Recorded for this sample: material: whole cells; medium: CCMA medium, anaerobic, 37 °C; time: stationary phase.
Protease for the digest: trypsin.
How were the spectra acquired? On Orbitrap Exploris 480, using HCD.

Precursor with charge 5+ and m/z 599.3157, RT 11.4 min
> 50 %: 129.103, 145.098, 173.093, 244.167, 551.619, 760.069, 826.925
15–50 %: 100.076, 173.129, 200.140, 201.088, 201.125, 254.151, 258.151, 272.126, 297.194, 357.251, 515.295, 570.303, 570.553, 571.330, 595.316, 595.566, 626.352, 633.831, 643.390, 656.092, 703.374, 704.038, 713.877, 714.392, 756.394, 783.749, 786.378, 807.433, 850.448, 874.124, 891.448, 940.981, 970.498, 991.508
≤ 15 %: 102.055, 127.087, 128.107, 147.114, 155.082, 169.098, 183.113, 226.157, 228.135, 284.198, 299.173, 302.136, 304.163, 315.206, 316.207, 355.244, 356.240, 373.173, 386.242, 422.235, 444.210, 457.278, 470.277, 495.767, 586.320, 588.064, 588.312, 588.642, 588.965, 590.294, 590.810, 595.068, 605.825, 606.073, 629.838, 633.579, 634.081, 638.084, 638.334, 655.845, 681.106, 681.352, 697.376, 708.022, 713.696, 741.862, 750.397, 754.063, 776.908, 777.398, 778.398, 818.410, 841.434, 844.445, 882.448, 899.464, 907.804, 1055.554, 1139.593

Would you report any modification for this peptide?
The answer is no.

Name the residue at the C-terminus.
Arginine, R.

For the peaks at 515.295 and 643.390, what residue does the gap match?
Taking the difference yields 128.095, in agreement with lysine (K), residue mass 128.095.

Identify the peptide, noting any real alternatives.
ATVTAEAAPAKTVEPESERPQADKPATAR - very strong

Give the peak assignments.
imm(E) 102.06; a2 145.10; b2-H2O 155.08; internal AP 169.10; b2 173.09; internal TV-CO 173.13; internal TV-H2O 183.11; internal AK 200.14; internal AE 201.09; internal TV 201.13; internal KP 226.16; a3 244.17; b3-H2O 254.15; y5²⁺ 258.15; internal AEA 272.13; internal PAK 297.19; internal TAE 302.14; internal TAEA 373.17; y5 515.30; y15³⁺ 551.62; internal PAKTVE 626.35; y6 643.39; y19³⁺ 704.04; y13²⁺ 713.88; y21³⁺ 760.07; y14²⁺ 778.40; y22³⁺ 783.75; y23³⁺ 807.43; y15²⁺ 826.93; y24³⁺ 850.45; y25³⁺ 874.12; y16-H2O²⁺ 882.45; y16²⁺ 891.45; y26³⁺ 907.80; y17²⁺ 940.98; y18²⁺ 991.51; y19²⁺ 1055.55; y21²⁺ 1139.59

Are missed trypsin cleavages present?
Total missed: 1 (after K11).

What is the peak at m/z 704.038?
m/z 704.038 is identified as y19³⁺, representing the last 19 residues (KTVEPESERPQADKPATAR), charge 3+.

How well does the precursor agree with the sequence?
Using the theoretical m/z of 599.3125, one obtains an error of +5.3 ppm.

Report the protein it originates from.
Translation initiation factor IF-2 (infB, Q72ER1, Nitratidesulfovibrio vulgaris), residues 173 to 201.